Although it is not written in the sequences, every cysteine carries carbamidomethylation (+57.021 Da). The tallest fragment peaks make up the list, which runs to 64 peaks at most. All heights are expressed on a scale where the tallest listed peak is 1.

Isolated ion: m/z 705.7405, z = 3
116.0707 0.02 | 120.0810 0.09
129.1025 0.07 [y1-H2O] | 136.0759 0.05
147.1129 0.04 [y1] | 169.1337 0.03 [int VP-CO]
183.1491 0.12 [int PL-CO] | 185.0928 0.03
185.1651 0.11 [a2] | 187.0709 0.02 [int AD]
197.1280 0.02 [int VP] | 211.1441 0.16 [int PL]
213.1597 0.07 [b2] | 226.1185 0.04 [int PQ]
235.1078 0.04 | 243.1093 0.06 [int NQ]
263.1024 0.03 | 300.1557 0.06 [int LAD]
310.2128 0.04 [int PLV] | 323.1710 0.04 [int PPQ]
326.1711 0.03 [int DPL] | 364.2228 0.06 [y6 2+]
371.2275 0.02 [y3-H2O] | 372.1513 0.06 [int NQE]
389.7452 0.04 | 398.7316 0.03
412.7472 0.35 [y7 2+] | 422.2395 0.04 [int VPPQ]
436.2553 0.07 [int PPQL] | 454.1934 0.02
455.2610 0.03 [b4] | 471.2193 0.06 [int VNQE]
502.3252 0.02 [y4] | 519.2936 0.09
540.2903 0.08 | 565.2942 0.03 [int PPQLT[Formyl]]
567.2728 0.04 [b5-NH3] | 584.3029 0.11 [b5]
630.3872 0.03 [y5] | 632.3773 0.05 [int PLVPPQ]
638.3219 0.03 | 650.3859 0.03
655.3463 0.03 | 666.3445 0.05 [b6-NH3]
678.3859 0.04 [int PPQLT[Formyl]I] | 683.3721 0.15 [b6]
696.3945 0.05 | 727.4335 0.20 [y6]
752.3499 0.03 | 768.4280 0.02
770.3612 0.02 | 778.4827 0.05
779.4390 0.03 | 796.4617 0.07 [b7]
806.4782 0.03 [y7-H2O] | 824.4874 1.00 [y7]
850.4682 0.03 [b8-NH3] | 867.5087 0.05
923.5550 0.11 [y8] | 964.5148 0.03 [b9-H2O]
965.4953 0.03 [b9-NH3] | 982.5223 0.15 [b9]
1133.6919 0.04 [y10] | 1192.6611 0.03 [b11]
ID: LVNQEVLADPLVPPQLT[Formyl]IK, fairly confident
Modified residues: formylation on T17
Precursor mass error: +0.5 ppm
Neutral mass: 2114.200 Da

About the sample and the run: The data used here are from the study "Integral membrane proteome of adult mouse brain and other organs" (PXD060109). The sample derives from Mus musculus. Experimental condition: genotype: wild type; material: heart; extract: integral membrane fraction (carbonate-extracted); time: adult. Digest: trypsin.